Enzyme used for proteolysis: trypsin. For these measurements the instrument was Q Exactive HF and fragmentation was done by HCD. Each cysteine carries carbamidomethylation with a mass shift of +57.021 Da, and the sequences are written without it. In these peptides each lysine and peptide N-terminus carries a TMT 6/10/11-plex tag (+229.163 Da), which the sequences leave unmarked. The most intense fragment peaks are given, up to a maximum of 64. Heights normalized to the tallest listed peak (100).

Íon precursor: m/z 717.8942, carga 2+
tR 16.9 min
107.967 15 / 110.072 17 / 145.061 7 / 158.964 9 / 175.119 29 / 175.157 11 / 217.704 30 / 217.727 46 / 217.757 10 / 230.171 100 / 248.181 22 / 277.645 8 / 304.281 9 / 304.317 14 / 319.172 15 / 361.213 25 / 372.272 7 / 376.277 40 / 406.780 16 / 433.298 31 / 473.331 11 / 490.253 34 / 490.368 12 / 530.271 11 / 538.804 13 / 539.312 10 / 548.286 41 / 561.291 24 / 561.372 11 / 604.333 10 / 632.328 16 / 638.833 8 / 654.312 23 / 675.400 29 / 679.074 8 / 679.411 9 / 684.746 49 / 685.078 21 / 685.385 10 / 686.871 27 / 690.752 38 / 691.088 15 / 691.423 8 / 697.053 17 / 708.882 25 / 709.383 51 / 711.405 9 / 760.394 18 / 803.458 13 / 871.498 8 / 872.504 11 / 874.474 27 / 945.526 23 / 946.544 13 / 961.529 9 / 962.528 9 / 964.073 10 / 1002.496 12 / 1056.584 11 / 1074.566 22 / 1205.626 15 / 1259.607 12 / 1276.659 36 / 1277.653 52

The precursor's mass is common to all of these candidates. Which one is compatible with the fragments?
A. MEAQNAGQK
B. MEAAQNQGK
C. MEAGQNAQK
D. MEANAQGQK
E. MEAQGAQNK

Select B (MEAAQNQGK). Matched b and y ion counts: 6 for A, 12 for B, 6 for C, 6 for D and 6 for E.

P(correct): 99%
Fragment assignments:
230.171 whole tag
361.213 b1
376.277 y1
433.298 y2
490.253 b2
561.291 b3
604.333 a4
632.328 b4
675.400 y4
708.882 p-H2O 2+
709.383 p-NH3 2+
760.394 b5
803.458 y5
945.526 y7
1002.496 b7
1074.566 y8